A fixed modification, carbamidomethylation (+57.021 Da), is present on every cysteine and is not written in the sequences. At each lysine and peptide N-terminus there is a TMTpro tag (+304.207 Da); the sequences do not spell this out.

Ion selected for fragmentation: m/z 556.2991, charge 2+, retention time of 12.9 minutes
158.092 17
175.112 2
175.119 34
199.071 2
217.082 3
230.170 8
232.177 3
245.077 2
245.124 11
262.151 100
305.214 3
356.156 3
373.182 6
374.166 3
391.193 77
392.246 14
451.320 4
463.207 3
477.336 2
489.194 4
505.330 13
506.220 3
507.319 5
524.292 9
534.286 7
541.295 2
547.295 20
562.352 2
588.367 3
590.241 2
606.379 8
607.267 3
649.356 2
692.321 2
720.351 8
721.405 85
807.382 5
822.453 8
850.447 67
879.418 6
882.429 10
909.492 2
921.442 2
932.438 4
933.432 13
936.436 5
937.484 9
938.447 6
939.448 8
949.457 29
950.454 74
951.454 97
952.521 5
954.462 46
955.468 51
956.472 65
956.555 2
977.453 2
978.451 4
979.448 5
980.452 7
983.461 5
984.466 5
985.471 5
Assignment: SITDESR (very strong)
Modified residues: only the fixed ones | Formula: C39[13C]7H79N11[15N]2O18 | Explained intensity: 50% | From protein: Solute carrier family 12 member 5 (Slc12a5, Q91V14) | Residues: 955-961 | Taxon: Mus musculus | Observed mass: 1110.584 Da | Specificity: one end was not made by the enzyme | Order taken from the database: none
Fragment ions: y(1) 175.119 | y(2) 262.151 | y(3) 391.193 | y(4) 506.220 | y(5) 607.267 | y(6) 720.351 | b(1) 392.246 | b(2) 505.330 | b(3) 606.379 | b(4) 721.405 | b(5) 850.447 | b(6) 937.484 | y(1)-NH3 158.092 | y(2)-NH3 245.124 | y(3)-H2O 373.182 | y(3)-NH3 374.166 | y(4)-NH3 489.194 | y(5)-NH3 590.241 | b(3)-H2O 588.367 | a(2) 477.336 | a(5) 822.453 | p-H2O^2 547.295 | internal TD-H2O 199.071 | internal TD 217.082 | internal DE 245.077 | intact tag 305.214

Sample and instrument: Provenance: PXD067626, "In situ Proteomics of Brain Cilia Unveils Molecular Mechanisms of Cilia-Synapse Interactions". Material from Mus musculus was analysed. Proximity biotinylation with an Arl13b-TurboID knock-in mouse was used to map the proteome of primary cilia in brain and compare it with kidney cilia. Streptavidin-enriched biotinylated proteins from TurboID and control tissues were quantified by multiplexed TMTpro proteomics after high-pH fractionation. Cleavage enzyme: trypsin. The fragmentation method was HCD.